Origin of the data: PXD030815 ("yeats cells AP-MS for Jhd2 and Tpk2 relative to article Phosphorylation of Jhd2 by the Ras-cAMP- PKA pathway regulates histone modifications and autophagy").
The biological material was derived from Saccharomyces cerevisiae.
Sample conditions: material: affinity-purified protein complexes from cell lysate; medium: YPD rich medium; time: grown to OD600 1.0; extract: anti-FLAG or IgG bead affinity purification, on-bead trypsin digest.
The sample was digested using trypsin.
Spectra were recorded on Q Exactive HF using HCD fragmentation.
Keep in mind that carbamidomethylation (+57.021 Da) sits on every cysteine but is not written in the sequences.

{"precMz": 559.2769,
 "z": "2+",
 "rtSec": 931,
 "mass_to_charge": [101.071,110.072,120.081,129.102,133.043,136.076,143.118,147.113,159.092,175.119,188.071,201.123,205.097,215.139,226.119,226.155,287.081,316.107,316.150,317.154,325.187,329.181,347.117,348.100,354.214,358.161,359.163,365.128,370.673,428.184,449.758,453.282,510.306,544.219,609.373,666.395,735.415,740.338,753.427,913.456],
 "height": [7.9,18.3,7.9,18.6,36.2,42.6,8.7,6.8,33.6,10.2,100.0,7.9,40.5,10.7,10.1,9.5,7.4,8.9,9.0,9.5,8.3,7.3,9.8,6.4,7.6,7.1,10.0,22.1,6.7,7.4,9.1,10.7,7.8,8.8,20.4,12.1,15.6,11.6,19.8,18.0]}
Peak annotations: 101.071: immonium Q, 133.043: immonium C(cam), 159.092: immonium W, 205.097: y1, 226.155: b2, 325.187: b7-NH3++, 347.117: y2-H2O, 354.214: b3, 365.128: y2, 453.282: b4, 510.306: b5, 609.373: b6, 666.395: b7, 735.415: b8-H2O, 753.427: b8, 913.456: b9
Rank 1: KPQVGVGSCW - 99%
PTMs: only the fixed ones
Monoisotopic mass: 1116.5386 Da
Precursor error: +0.6 ppm
Bonds covered: 8 of 9
Protein's organism: Saccharomyces cerevisiae
Neutral mass: 1116.539 Da